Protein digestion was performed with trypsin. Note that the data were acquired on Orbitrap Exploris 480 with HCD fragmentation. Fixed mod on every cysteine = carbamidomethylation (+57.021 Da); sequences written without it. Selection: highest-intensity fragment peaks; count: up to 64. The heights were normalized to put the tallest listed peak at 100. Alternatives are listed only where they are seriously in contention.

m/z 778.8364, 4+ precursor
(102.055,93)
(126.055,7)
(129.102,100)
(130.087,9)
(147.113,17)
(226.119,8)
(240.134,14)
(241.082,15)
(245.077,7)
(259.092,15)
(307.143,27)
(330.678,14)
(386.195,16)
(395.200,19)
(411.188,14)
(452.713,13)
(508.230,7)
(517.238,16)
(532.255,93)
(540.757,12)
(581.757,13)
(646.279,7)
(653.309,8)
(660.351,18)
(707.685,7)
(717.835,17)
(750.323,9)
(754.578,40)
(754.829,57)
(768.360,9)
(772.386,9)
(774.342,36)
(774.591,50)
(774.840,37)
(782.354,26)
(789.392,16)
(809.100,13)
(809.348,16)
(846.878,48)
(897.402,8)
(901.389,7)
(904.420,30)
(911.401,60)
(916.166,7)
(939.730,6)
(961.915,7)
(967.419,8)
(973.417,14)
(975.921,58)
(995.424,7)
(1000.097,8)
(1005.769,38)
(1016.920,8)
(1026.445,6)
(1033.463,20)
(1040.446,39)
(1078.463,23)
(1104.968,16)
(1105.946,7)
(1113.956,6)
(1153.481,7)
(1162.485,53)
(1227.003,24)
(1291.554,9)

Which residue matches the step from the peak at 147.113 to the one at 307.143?
The step is 160.030; cysteine (C) with carbamidomethylation has residue mass 160.031 and matches it.

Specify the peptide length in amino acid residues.
25 residues in total.

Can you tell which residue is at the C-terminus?
Lysine, i.e. K.

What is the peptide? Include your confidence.
PPTDEQQQRPQEEEEEEEDEKPQCK, probability 99%

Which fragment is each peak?
147.11 y1 | 307.14 y2 | 532.26 y4 | 660.35 y5 | 330.68 y5++ | 789.39 y6 | 395.20 y6++ | 904.42 y7 | 452.71 y7++ | 1033.46 y8 | 517.24 y8++ | 581.76 y9++ | 1291.55 y10 | 646.28 y10++ | 1016.92 y16++ | 901.39 y21+++ | 939.73 y22+++ | 973.42 y23+++ | 1005.77 y24+++ | 754.58 y24++++ | 411.19 b4 | 540.76 b9++ | 653.31 b11++ | 717.84 b12++ | 782.35 b13++ | 846.88 b14++ | 911.40 b15++ | 975.92 b16++ | 1040.45 b17++ | 1104.97 b18++ | 1227.00 b20++ | 129.10 y1-H2O | 130.09 y1-NH3 | 386.20 y6-H2O++ | 508.23 y8-H2O++ | 1153.48 b19-H2O++ | 774.34 parent-H2O++++ | 226.12 internal-PQ | 241.08 internal-EE-H2O | 245.08 internal-DE | 259.09 internal-EE | 102.06 Imm-E | 754.83 y24++++ isotope | 774.59 parent-H2O++++ isotope | 774.84 parent-H2O++++ 2nd isotope